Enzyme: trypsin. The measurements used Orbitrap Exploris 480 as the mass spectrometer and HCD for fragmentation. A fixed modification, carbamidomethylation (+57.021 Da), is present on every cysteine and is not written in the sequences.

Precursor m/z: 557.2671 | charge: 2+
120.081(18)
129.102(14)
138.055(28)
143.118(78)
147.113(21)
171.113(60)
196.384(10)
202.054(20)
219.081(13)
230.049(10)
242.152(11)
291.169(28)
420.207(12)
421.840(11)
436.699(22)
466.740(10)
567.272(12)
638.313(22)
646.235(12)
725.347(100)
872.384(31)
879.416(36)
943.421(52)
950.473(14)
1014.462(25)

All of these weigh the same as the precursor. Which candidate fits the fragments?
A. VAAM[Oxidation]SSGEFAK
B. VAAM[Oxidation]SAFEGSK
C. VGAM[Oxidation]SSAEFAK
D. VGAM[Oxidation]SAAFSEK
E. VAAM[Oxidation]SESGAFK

VAAM[Oxidation]SAFEGSK, option B. Ion types: b and y; matched: 9 for A, 12 for B, 2 for C, 2 for D and 9 for E.

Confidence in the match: firm
Matched peaks: 120.081 imm(F), 129.102 y1-H2O, 143.118 a2, 147.113 y1, 171.113 b2, 219.081 int. AM[Oxidation], 242.152 b3, 291.169 y3, 420.207 y4, 436.699 y8^2, 567.272 y5, 638.313 y6, 725.347 y7, 872.384 y8, 879.416 y9-CH4SO, 943.421 y9, 1014.462 y10